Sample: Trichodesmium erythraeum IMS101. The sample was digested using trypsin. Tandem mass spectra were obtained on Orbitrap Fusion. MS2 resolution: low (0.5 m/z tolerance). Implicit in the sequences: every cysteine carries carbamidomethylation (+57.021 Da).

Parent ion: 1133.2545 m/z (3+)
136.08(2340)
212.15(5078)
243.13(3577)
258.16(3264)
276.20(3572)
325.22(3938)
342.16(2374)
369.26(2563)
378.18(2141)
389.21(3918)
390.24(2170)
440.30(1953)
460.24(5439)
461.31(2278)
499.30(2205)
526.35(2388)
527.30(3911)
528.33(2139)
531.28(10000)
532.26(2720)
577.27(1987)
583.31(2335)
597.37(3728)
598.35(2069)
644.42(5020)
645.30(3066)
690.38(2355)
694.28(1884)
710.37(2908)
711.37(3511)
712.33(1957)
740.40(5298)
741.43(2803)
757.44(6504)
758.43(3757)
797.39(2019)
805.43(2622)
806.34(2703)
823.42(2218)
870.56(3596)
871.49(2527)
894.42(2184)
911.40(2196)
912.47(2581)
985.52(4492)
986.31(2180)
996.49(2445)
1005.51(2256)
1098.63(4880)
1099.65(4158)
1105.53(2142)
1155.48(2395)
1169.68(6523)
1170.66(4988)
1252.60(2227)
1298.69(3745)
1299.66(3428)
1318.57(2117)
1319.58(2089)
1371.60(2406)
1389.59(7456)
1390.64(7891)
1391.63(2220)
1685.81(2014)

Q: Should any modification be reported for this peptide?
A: Negative.

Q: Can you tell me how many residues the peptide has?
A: Residues: 34.

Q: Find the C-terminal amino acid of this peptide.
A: K, lysine.

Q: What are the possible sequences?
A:
- DKGLLGGVGDEGGYAPNLGSNQEALDILIAAIEK: 99%

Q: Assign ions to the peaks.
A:
immonium Y 136.08
y2-H2O 258.16
y2 276.20
y3 389.21
y4 460.24
y4 isotope 461.31
a5 499.30
b5 527.30
y5 531.28
y5 isotope 532.26
y6 644.42
b8 740.40
b8 isotope 741.43
y7 757.44
y7 isotope 758.43
b9 797.39
y8 870.56
y8 isotope 871.49
b10-H2O 894.42
b10 912.47
y9 985.52
y19-NH3++ or y19-H2O++ 996.49
y19++ 1005.51
y10 1098.63
y10 isotope 1099.65
b13 1155.48
y11 1169.68
y11 isotope 1170.66
y12 1298.69
y12 isotope 1299.66
b14 1318.57
b14 isotope 1319.58
b15-H2O 1371.60
b15 1389.59
b15 isotope 1390.64

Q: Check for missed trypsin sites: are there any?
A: n = 1; after K2.